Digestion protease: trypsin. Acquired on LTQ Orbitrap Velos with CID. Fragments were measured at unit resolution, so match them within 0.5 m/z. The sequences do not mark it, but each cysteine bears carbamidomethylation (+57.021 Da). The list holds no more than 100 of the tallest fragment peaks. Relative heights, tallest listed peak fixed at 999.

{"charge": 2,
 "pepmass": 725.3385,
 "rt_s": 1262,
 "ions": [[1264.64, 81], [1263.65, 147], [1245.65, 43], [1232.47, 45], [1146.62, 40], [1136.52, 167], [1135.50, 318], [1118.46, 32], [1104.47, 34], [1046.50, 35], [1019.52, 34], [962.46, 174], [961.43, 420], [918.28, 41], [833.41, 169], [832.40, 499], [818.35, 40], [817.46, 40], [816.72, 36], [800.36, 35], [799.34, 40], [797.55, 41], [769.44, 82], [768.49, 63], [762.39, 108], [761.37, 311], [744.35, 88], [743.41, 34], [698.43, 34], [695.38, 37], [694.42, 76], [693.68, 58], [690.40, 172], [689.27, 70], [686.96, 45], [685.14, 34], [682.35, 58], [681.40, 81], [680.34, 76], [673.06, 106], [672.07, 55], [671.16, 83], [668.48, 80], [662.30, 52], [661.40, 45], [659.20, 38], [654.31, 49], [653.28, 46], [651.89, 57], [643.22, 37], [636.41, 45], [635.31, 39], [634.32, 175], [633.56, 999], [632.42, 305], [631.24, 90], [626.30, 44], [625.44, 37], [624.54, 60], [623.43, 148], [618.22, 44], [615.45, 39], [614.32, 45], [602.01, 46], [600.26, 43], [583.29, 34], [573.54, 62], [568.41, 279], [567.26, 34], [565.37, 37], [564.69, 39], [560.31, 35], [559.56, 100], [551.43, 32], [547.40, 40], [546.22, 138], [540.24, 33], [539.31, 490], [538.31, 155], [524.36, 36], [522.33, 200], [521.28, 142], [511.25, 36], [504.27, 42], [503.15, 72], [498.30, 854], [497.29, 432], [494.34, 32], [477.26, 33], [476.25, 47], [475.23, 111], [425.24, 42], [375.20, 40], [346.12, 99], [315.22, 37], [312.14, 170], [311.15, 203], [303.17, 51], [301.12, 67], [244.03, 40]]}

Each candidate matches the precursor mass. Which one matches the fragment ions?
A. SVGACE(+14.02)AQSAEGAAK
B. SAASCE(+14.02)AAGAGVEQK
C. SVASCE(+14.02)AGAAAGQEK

A, which is SVGACE(+14.02)AQSAEGAAK.

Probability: 90%
Interpreted peaks:
346.12: y4
546.22: y6
761.37: y8
832.40: y9
1135.50: y11
568.41: y11^2
1263.65: y13
632.42: y13^2
244.03: b3
315.22: b4
618.22: b6
689.27: b7
817.46: b8
1104.47: b11
1232.47: b13
743.41: y8-H2O
744.35: y8-NH3
1118.46: y11-NH3
623.43: y13-H2O^2
600.26: b6-H2O
799.34: b8-H2O
475.23: b5 or y5
547.40: y6 iso1
762.39: y8 iso1
833.41: y9 iso1
1136.52: y11 iso1
1264.64: y13 iso1